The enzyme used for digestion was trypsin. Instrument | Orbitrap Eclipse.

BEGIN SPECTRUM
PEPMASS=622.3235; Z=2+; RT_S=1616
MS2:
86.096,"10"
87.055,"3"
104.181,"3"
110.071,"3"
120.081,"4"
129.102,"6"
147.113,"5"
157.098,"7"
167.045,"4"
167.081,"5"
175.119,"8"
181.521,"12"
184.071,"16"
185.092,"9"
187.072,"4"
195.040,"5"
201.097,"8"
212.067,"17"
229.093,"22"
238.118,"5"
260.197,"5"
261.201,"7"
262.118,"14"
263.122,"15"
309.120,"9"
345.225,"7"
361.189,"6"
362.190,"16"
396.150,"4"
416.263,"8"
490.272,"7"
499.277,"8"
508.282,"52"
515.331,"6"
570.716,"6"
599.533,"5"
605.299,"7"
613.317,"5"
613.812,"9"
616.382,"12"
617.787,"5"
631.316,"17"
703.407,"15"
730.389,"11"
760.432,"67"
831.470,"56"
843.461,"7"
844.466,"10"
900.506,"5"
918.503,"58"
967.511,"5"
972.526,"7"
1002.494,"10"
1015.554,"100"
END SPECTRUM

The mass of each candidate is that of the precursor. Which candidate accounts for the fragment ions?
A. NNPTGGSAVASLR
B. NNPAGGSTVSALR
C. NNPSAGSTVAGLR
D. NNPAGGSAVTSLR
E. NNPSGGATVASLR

NNPSAGSTVAGLR, candidate C. b and y ions matched: 8 for A, 5 for B, 12 for C, 5 for D and 6 for E.

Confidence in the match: firm, 99%
Peak labels:
86.10 L/I immonium
87.06 a1
157.10 int(PS-CO)
167.08 int(PS-H2O)
175.12 y1
185.09 int(PS)
201.10 a2
212.07 b2-NH3
229.09 b2
309.12 b3-NH3
345.23 y3
396.15 b4-NH3
416.26 y4
499.28 y11-H2O^2
508.28 y11^2
515.33 y5
613.32 prec-H2O^2
613.81 prec-NH3^2
616.38 y6
703.41 y7
760.43 y8
831.47 y9
918.50 y10
1015.55 y11